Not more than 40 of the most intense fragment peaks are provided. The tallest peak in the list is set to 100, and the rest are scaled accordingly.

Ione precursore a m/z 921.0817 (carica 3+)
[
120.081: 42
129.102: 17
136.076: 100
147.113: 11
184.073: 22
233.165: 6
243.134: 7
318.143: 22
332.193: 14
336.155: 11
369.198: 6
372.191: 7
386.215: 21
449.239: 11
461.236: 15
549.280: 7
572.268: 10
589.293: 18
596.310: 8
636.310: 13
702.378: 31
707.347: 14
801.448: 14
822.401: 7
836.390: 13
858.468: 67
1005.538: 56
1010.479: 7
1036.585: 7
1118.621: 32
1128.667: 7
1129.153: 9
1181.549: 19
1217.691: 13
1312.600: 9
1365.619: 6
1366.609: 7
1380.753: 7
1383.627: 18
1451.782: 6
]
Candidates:
1. (pyro)-QFLEGPLYDSNFDTSDLEASYPGGR - highly likely, 90%
Modifications: cyclisation to pyroglutamate on the N-terminus | Precursor error: +1.5 ppm | Cleavages seen: 6 of 24 | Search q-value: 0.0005 | Measured neutral mass: 2760.223 Da
Explained peaks: 386.215 = y4 | 549.280 = y5 | 636.310 = y6 | 707.347 = y7 | 836.390 = y8 | 372.191 = b3 | 318.143 = YPG internal | 120.081 = immonium F | 136.076 = immonium Y

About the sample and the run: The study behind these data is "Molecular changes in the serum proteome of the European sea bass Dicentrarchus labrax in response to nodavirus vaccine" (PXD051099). The specimen is from Dicentrarchus labrax. Sample details: material: blood serum. Digestion protease: trypsin. The instrument in this experiment was Orbitrap Exploris 480.